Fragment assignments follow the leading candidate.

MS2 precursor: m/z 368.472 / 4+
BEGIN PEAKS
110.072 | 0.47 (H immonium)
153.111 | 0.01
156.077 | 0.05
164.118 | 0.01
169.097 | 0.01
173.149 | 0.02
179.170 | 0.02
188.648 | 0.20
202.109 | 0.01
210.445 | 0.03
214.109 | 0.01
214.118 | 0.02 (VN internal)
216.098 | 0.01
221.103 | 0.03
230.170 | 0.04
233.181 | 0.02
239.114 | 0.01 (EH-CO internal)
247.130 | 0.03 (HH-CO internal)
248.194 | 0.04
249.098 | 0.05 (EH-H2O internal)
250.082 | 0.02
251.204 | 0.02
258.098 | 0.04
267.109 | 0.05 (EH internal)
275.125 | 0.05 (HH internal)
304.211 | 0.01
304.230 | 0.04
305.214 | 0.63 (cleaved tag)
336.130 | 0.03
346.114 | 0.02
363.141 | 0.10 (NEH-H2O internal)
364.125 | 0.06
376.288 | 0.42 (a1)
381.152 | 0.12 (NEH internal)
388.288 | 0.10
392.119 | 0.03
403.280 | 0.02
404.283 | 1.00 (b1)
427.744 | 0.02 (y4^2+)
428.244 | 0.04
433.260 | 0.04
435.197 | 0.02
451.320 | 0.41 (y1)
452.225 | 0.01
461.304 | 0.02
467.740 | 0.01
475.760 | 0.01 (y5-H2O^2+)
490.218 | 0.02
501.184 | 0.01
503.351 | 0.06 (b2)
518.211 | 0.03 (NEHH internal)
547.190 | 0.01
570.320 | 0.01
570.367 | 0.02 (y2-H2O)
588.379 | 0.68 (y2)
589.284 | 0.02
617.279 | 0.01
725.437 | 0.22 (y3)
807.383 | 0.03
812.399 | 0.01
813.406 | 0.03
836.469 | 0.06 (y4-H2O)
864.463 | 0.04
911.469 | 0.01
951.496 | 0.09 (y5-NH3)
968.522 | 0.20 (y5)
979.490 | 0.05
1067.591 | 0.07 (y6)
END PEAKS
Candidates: {"(+304.21)-VVNEHHK(+304.21)": "99%"}
Elemental formula: C53[13C]14H109N15[15N]4O17 | Calculated mass: 1469.8600 Da | Intensity explained: 79% | Bond coverage: 6 of 6 | Precursor neutral mass: 1469.859 Da | Order not fixed by the main ion series: none

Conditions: Organism: Python bivittatus. Recorded for this sample: material: heart ventricle tissue; mixed: pooled feeding timepoints (TMT multiplex). Digestion protease: trypsin. Acquisition instrument: Q Exactive HF-X. Peaks come from MaxQuant's processed lists, in which most multiply charged fragments are given as 1+.